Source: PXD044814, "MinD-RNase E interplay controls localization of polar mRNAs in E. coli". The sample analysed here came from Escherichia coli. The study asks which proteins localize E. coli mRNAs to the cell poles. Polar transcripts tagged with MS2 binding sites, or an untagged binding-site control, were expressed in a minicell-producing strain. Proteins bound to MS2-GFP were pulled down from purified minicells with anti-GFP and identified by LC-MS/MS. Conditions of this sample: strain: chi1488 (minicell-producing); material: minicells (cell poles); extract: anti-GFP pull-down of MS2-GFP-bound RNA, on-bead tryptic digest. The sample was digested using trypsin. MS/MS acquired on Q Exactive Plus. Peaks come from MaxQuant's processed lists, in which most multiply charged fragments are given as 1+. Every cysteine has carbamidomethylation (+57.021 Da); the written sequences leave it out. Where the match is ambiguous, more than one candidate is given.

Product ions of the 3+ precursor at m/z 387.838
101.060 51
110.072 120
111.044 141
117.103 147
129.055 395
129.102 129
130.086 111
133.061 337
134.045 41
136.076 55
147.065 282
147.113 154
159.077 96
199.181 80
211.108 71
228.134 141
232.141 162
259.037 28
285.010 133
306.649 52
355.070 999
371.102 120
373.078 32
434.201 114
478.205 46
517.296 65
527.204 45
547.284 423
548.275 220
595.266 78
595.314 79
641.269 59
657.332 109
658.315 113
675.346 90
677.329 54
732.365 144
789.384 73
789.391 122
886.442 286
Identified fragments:
- 110.072: imm(H)
- 129.102: y1-H2O+
- 130.086: y1-NH3+
- 136.076: imm(Y)
- 147.113: y1+
- 595.314: y5+
- 732.365: y6+
- 789.391: y7+
- 886.442: y8+
Interpretation: DCPGHADYVK [confident]
Bonds covered: 5 of 9
From protein: Elongation factor Tu (tufA, P0A6N3)
Protein positions: 81-90
Protein's organism: Escherichia coli
Residues whose order the peaks leave open: D1-C2, A6-V9